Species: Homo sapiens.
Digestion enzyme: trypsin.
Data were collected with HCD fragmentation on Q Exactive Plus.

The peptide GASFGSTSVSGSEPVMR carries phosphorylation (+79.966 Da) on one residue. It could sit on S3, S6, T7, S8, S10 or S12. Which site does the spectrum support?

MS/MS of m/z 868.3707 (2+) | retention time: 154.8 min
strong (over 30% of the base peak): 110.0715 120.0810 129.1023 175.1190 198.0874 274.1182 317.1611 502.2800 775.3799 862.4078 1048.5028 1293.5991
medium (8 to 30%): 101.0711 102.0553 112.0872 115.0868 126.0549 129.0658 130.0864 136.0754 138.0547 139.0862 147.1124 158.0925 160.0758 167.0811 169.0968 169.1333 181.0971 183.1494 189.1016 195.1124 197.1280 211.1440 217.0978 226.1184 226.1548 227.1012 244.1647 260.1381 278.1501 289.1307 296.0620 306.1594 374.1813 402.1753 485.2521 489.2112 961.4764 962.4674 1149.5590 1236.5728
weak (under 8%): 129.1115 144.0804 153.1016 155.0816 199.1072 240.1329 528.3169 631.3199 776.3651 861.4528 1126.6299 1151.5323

Evidence: b3 at 296.0620, y12 at 1236.5728 and y13 at 1293.5991. Fits S3. Does not fit S6. Looking at y11 at 1149.5590, y12 at 1236.5728 and y13 at 1293.5991, the match is with S3, not with T7. Ion(s) y10 at 1048.5028, y11 at 1149.5590 and y13 at 1293.5991: match for S3, no match for S8. site: S3 | peptide: GAS(+79.97)FGSTSVSGSEPVMR.

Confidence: 99%
Marked peaks: y1 = 175.1190, y2 = 306.1594, y4 = 502.2800, y5 = 631.3199, y7 = 775.3799, y8 = 862.4078, y9 = 961.4764, y10 = 1048.5028, y11 = 1149.5590, y12 = 1236.5728, y13 = 1293.5991, b2 = 129.0658, b3 = 296.0620, y1-NH3 = 158.0925, y2-NH3 = 289.1307, y4-NH3 = 485.2521, b3-H3PO4 = 198.0874, b5-H3PO4 = 402.1753, b6-H3PO4 = 489.2112, b9-H3PO4 = 776.3651, a2 = 101.0711, PV-CO internal = 169.1333, PV internal = 197.1280, EP-CO internal = 199.1072, EP internal = 227.1012, imm E = 102.0553, imm R-NH3 = 112.0872, imm F = 120.0810